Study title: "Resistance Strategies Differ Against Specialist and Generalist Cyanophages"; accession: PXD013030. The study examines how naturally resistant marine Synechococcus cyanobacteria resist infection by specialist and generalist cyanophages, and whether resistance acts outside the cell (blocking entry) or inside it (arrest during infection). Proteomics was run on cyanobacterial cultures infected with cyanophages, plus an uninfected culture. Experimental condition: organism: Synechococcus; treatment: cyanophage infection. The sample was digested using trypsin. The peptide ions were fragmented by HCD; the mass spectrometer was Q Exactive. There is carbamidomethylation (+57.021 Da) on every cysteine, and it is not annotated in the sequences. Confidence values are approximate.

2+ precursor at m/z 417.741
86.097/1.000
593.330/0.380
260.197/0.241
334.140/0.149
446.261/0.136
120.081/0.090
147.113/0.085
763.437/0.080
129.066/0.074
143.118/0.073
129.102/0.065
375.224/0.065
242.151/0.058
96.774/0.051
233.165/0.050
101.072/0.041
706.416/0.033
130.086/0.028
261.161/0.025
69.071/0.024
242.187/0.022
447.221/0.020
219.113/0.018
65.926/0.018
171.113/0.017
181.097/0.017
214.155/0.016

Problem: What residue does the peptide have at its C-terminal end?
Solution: The residue is lysine (K).

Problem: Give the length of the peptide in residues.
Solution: Number of residues: 8.

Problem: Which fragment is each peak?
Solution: 147.113 [y1 +K], 260.197 [y2 +L], 375.224 [y3 +D], 446.261 [y4 +A], 593.330 [y5 +F], 706.416 [y6 +I], 763.437 [y7 +G], 129.066 [b2 +AG], 242.151 [b3 +I], 129.102 [y1-H2O], 130.086 [y1-NH3], 242.187 [y2-H2O], 101.072 [a2], 214.155 [a3], 143.118 [GI-CO internal], 171.113 [GI internal], 219.113 [FA internal], 233.165 [IF-CO internal], 261.161 [IF internal], 334.140 [FAD internal], 447.221 [IFAD internal], 86.097 [immonium L/I], 120.081 [immonium F]

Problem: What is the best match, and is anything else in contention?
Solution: AGIFADLK
ID confidence: firm, 99%

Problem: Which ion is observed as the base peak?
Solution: Peak at m/z 86.097, assigned immonium L/I: the immonium ion of leucine or isoleucine.